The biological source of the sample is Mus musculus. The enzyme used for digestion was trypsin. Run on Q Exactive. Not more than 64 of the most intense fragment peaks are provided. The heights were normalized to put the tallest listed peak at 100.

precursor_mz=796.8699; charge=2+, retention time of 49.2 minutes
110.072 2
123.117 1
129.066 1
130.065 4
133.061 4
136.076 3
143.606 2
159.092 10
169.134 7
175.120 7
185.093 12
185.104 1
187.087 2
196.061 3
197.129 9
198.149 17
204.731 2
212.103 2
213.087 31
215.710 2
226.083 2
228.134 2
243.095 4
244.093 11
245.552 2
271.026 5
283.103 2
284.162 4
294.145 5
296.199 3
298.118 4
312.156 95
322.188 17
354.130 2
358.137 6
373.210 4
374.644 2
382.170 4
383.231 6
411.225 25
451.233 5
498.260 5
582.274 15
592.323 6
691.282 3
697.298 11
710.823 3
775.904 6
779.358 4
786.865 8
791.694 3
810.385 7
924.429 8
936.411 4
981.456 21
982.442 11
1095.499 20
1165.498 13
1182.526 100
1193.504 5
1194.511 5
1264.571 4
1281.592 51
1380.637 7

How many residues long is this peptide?
14 amino acid residues.

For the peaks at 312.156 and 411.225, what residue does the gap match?
For a gap of 99.069, the match is valine (V), with residue mass 99.068.

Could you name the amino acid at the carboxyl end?
Arginine, R.

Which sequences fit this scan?
DPVVSNGNLDMEFR, almost certain

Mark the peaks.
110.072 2 unknown
123.117 1 unknown
129.066 1 unknown
130.065 4 unknown
133.061 4 unknown
136.076 3 unknown
143.606 2 unknown
159.092 10 unknown
169.134 7 internal PV-CO
175.120 7 y(1)
185.093 12 a(2)
185.104 1 unknown
187.087 2 unknown
196.061 3 unknown
197.129 9 internal PV
198.149 17 unknown
204.731 2 unknown
212.103 2 unknown
213.087 31 b(2)
215.710 2 unknown
226.083 2 unknown
228.134 2 internal NL
243.095 4 unknown
244.093 11 unknown
245.552 2 unknown
271.026 5 unknown
283.103 2 unknown
284.162 4 a(3)
294.145 5 b(3)-H2O
296.199 3 internal PVV
298.118 4 unknown
312.156 95 b(3)
322.188 17 y(2)
354.130 2 unknown
358.137 6 unknown
373.210 4 unknown
374.644 2 unknown
382.170 4 unknown
383.231 6 a(4)
411.225 25 b(4)
451.233 5 y(3)
498.260 5 b(5)
582.274 15 y(4)
592.323 6 unknown
691.282 3 unknown
697.298 11 y(5)
710.823 3 unknown
775.904 6 unknown
779.358 4 unknown
786.865 8 unknown
791.694 3 unknown
810.385 7 y(6)
924.429 8 y(7)
936.411 4 unknown
981.456 21 y(8)
982.442 11 unknown
1095.499 20 y(9)
1165.498 13 y(10)-NH3
1182.526 100 y(10)
1193.504 5 unknown
1194.511 5 unknown
1264.571 4 y(11)-NH3
1281.592 51 y(11)
1380.637 7 unknown

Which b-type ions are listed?
b2, b3, b4 and b5.

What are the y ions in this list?
y1, y2, y3, y4, y5, y6, y7, y8, y9, y10 and y11.

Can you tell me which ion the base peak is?
The signal at m/z 1182.526 corresponds to y(10), namely the last 10 residues (SNGNLDMEFR), charge 1+.

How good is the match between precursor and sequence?
The calculated m/z equals 796.8723; accordingly, the error equals -3.0 ppm.